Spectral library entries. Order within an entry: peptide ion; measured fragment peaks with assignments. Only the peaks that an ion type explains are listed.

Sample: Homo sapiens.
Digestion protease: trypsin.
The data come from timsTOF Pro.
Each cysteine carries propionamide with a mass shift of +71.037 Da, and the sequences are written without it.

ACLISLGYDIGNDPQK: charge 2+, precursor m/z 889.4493
246.092	11	b2
359.177	27	b3
372.226	21	y3
472.259	33	b4
541.277	18	b5-H2O
654.358	20	b6-H2O
658.317	11	y6
771.397	13	y7
886.429	37	y8
1049.486	18	y9
1106.508	100	y10
1219.593	27	y11
1306.626	29	y12
1532.785	13	y14
Posterior probability: 99%

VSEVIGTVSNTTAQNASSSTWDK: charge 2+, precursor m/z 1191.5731
415.220	6	b4
510.291	2	b5-H2O
528.305	10	b5
549.270	1	y4
567.315	1	b6-H2O
585.321	2	b6
636.304	1	y5
668.362	4	b7-H2O
686.372	4	b7
723.337	2	y6
767.432	7	b8-H2O
785.438	5	b8
810.368	6	y7
872.478	2	b9
968.512	1	b10-H2O
986.512	3	b10
995.441	2	y9
1069.572	1	b11-H2O
1087.562	1	b11
1123.519	1	y10
1170.605	3	b12-H2O
1396.633	2	y13
1397.628	2	y13+i
1597.706	6	y15
1967.928	7	y19
2067.016	3	y20
2382.140	100	precursor
Posterior probability: 99%

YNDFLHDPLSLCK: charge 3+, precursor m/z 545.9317
321.159	18	y2
376.111	7	b3-NH3
377.145	18	int NDF
393.140	5	b3
398.218	8	int FLH
492.253	8	y8²⁺
521.277	40	y4
540.252	8	precursor-NH3³⁺
548.800	17	y9²⁺
622.329	8	y10²⁺
634.357	10	y5
679.847	16	y11²⁺
731.415	38	y6
846.437	24	y7
888.355	10	b7-NH3
983.499	20	y8
1096.581	5	y9
1455.696	46	y12-NH3
1472.718	100	y12
Posterior probability: 99%

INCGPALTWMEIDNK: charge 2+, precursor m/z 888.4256
402.181	12	b3
600.306	11	y5-H2O
618.315	27	y5
627.289	13	b6
723.353	34	b7-NH3
749.343	33	y6
774.859	27	y13²⁺
935.432	27	y7
1036.476	100	y8
1317.666	25	y11
1374.672	22	y12
1530.700	21	y13-H2O
1662.765	28	y14
Posterior probability: 99%